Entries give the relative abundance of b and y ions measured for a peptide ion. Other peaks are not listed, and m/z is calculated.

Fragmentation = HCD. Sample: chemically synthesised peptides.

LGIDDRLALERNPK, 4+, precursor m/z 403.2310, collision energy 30
499.611 100 y13^3+
663.860 56 y11^2+
683.875 29 b12^2+
404.567 22 y10^3+
606.346 20 y10^2+
171.113 17 b2
480.604 15 y12^3+
442.909 10 y11^3+
548.833 9 y9^2+
244.166 7 y2
456.253 6 b12^3+
756.436 6 y6
427.740 5 b8^2+
643.352 5 y5
257.658 4 y4^2+
414.240 3 y7^2+
484.282 3 b9^2+
147.113 2 y1
322.180 2 y5^2+
358.208 2 y3
378.722 2 y6^2+
399.224 2 b4
470.782 2 y8^2+
488.604 2 b13^3+
827.473 2 y7
366.224 1 y9^3+
940.557 1 y8

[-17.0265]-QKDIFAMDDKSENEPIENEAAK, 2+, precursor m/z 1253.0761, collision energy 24
871.452 100 y8
932.418 97 b8
1075.999 96 y19^2+
1180.023 79 b21^2+
1047.445 73 b9
1175.540 56 b10
1330.612 52 y12
1019.457 51 y18^2+
1458.707 51 y13
1573.734 51 y14
1634.700 48 b14
1144.505 44 b20^2+
532.273 35 y5
686.351 35 b6
1243.580 35 y11
661.315 34 y6
817.391 28 b7
1114.537 28 y10
1108.986 26 b19^2+
1133.513 24 y20^2+
1391.615 24 b12
289.187 23 y3
615.314 22 b5
1000.495 18 y9
1688.761 18 y15
1505.658 17 b13
418.230 13 y4
468.245 13 b4
1262.572 13 b11
1890.839 12 y17
945.923 11 y17^2+
1819.801 10 y16

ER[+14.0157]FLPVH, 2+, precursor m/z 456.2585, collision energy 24
756.440 100 b6
156.077 84 y1
560.319 16 b4
391.737 12 y6^2+
352.198 9 y3
329.190 6 b5^2+
255.145 2 y2
657.372 2 b5
280.663 1 b4^2+
612.350 1 y5

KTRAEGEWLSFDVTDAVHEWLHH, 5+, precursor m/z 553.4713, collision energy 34
156.077 100 y1
479.741 35 b8^2+
622.794 35 y10^2+
536.283 32 b9^2+
579.799 29 b10^2+
710.846 18 b12^2+
729.842 18 y12^2+
672.328 15 y11^2+
572.270 13 y9^2+
772.395 12 b7
858.401 11 y6
429.704 10 y6^2+
514.757 10 y8^2+
721.342 10 y5
136.078 9 y3^3+
293.136 8 y2
958.474 8 b8
386.701 7 b7^2+
592.299 7 y4
803.376 5 y13^2+
406.220 4 y3
386.868 3 b10^3+
479.238 3 y7^2+
846.892 3 y14^2+
957.469 3 y7
586.331 2 b5
1028.506 2 y8
1071.558 2 b9
1089.506 2 y18^2+
1143.533 2 y9
1244.581 2 y10
415.532 1 y10^3+
643.352 1 b6

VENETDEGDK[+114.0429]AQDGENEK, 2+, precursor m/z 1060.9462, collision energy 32
890.385 100 y8
576.262 98 y5
691.289 88 y6
1304.571 81 y11
343.161 60 b3
390.198 56 y3
229.118 44 b2
1132.523 44 y9
1433.614 43 y12
819.348 40 y7
1649.688 35 y14
688.278 32 b6
472.204 26 b4
1548.641 26 y13
276.155 23 y2
1247.550 22 y10

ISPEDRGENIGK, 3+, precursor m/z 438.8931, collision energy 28
557.778 100 y10^2+
601.294 42 y11^2+
201.123 16 b2
204.134 8 y2
444.730 7 y8^2+
509.252 7 y9^2+
147.113 3 y1
317.218 1 y3
387.217 1 y7^2+
431.261 1 y4
998.454 1 b9

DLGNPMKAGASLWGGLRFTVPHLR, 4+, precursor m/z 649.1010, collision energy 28
789.095 100 y22^3+
732.074 85 y20^3+
719.907 70 y12^2+
626.867 54 y11^2+
229.118 37 b2
819.965 15 y14^2+
480.274 13 y12^3+
770.088 13 y21^3+
919.513 12 y17^2+
286.140 11 b3
400.183 11 b4
776.449 11 y13^2+
522.315 10 y4
261.661 9 y4^2+
883.994 9 y16^2+
175.119 7 y1
598.357 7 y10^2+
656.043 7 y18^3+
955.467 5 b10
1042.499 5 b11
1155.583 5 b12
517.968 4 y13^3+
521.753 4 b11^2+
855.484 4 y15^2+
983.560 4 y18^2+
288.203 2 y2
546.979 2 y14^3+
671.335 2 b13^2+
691.363 2 b20^3+
827.408 2 b8

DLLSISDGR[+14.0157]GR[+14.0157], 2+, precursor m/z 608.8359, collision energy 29
551.322 100 y10^2+
229.118 32 b2
473.294 24 y4
494.780 15 y9^2+
342.202 13 b3
429.234 11 b4
438.238 10 y8^2+
875.469 6 y8
1028.537 6 b10
189.135 5 y1
542.318 5 b5
675.353 5 y6
246.156 4 y2
971.516 4 b9
338.180 2 y6^2+
394.722 2 y7^2+
294.664 1 y5^2+

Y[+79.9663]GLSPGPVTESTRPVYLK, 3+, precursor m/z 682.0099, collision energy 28
772.428 100 y14^2+
815.944 33 y15^2+
723.901 13 y13^2+
501.174 9 b4
695.390 9 y12^2+
301.058 8 b2
414.142 6 b3
147.113 3 y1
597.330 3 y10^2+
1193.652 3 y10
872.486 1 y16^2+
900.996 1 y17^2+
963.562 1 y8
1092.605 1 y9

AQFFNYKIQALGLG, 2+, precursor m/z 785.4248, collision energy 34
200.103 100 b2
347.171 27 b3
189.123 17 y2
1012.525 12 b8
771.346 9 b6
246.145 7 y3
359.229 4 y4
608.283 4 b5
799.504 4 y8
1140.584 4 b9
1211.621 4 b10
494.240 3 b4
1076.610 3 y10
1223.678 3 y11
1381.726 3 b12
899.441 2 b7
962.567 2 y9
1370.747 2 y12
430.266 1 y5
558.325 1 y6